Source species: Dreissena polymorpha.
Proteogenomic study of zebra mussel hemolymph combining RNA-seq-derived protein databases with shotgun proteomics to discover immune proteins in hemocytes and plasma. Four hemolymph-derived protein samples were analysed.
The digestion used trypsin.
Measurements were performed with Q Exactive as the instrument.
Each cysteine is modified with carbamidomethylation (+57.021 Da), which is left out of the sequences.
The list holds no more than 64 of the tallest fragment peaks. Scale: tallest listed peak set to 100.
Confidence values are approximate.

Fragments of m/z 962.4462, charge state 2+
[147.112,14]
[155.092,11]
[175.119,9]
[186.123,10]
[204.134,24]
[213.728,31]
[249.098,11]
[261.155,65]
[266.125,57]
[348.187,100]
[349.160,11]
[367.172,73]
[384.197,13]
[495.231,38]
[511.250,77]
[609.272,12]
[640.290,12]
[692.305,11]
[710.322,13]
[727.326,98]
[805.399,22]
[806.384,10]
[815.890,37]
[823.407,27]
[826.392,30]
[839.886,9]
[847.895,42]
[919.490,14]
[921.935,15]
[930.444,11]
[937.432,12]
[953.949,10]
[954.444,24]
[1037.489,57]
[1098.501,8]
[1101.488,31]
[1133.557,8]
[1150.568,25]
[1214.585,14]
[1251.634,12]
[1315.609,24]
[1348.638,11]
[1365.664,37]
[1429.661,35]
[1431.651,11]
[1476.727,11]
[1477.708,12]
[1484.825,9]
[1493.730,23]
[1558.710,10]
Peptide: TQHQNTIM(ox)QVSEYSGGK (secure)
Molecular formula: C79H126N24O30S
Theoretical neutral mass: 1922.8792 Da
Precursor mass error: -0.7 ppm
Bond coverage: 15 of 16
From protein: Actin-related protein 2/3 complex subunit (DPMN_024500, A0A9D4RBN6)
Position in protein: 322-338
Observed mass: 1922.878 Da
Fragment ions:
- y1, 147.11
- y2, 204.13
- y3, 261.16
- y4, 348.19
- y5, 511.25
- y6, 640.29
- y7, 727.33
- y8, 826.39
- y9, 954.44
- y10, 1101.49
- y12, 1315.61
- y13, 1429.66
- y15 2+, 847.90
- b3, 367.17
- b4, 495.23
- b5, 609.27
- b6, 710.32
- b7, 823.41
- b9, 1098.50
- y2-H2O, 186.12
- y9-NH3, 937.43
- y10-CH4SO, 1037.49
- y11-CH4SO, 1150.57
- y13-CH4SO, 1365.66
- y14-CH4SO, 1493.73
- y15-CH4SO 2+, 815.89
- b3-H2O, 349.16
- b6-H2O, 692.31
- b7-H2O, 805.40
- b7-NH3, 806.38
- b13-H2O, 1558.71
- precursor-CH4SO 2+, 930.44
- internal QH, 266.13